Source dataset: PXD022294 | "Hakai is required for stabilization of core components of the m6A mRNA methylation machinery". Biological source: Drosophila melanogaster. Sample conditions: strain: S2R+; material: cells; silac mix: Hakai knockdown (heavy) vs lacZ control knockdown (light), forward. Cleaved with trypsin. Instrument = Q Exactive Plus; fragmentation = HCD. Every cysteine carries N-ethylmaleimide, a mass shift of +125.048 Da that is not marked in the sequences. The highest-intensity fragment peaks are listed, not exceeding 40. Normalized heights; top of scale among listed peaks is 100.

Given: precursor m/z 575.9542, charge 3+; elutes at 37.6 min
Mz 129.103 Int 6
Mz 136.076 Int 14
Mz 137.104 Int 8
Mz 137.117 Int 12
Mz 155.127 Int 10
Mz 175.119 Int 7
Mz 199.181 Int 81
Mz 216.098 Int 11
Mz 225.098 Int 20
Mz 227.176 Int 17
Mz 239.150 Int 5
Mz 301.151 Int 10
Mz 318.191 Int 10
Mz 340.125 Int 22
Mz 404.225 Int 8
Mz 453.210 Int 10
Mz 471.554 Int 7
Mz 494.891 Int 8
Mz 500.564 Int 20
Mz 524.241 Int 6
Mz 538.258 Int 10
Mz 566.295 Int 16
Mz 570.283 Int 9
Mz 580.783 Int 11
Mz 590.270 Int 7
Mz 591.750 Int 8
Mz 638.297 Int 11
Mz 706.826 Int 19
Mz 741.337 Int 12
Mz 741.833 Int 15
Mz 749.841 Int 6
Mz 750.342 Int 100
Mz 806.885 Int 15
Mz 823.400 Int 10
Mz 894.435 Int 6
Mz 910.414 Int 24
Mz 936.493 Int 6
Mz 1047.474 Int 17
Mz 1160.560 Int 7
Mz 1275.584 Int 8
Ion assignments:
mz,ion
155.127,y1 +K(+8)
318.191,y2 +Y
910.414,y7
1047.474,y8 +H
524.241,y8^2
1160.560,y9 +I
580.783,y9^2
1275.584,y10 +D
638.297,y10^2
706.826,y11^2 +H
471.554,y11^3
750.342,y12^2 +S
500.564,y12^3
806.885,y13^2 +I
538.258,y13^3
227.176,b2 +LI
566.295,b5 +SHD
137.117,y1-H2O
741.337,y12-H2O^2
741.833,y12-NH3^2
199.181,a2
570.283,p-NH3^3
225.098,int(SH)
340.125,int(SHD)
453.210,int(ISHD)
136.076,imm Y
Best match: LISHDIHSNNYNYK(+8) (prob. 99%)
Modified residues: a heavy SILAC label on K14
Elemental formula: C70[13C]6H112N20[15N]2O24
Calculated monoisotopic mass: 1724.8362 Da
Precursor mass error: +2.7 ppm
Share of listed intensity explained: 82%
Bonds covered: 9 of 13